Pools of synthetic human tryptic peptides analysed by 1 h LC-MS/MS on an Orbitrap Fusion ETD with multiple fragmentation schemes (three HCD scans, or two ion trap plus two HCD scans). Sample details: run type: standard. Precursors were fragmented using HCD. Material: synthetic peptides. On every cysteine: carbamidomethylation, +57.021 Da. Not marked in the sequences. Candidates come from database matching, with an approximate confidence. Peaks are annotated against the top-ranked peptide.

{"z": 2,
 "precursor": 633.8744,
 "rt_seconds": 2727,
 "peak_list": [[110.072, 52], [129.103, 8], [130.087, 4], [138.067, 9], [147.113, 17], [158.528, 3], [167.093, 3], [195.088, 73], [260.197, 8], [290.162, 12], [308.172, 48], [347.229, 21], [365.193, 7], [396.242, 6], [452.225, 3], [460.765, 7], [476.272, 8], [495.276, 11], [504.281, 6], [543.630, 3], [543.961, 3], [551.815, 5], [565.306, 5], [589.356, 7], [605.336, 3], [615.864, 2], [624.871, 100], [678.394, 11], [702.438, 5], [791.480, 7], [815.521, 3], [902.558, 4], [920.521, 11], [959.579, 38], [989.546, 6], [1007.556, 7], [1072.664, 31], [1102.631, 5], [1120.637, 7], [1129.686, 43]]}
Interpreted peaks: 110.072 [imm. H] | 129.103 [y1-H2O] | 130.087 [y1-NH3] | 147.113 [y1] | 167.093 [a2] | 195.088 [b2] | 260.197 [y2] | 290.162 [b3-H2O] | 308.172 [b3] | 347.229 [y3] | 365.193 [b4] | 396.242 [b8++] | 452.225 [b5] | 460.765 [b9++] | 476.272 [y4] | 495.276 [b10-H2O++] | 504.281 [b10++] | 551.815 [b11-H2O++] | 565.306 [b6] | 589.356 [y5] | 624.871 [parent-H2O++] | 678.394 [b7] | 702.438 [y6] | 791.480 [b8] | 815.521 [y7] | 902.558 [y8] | 920.521 [b9] | 959.579 [y9] | 989.546 [b10-H2O] | 1007.556 [b10] | 1072.664 [y10] | 1102.631 [b11-H2O] | 1120.637 [b11] | 1129.686 [y11]
Candidate: HGIGSLLLESLK [99%]
PTMs: none
Calculated monoisotopic mass: 1265.7343 Da
Precursor error: -0.1 ppm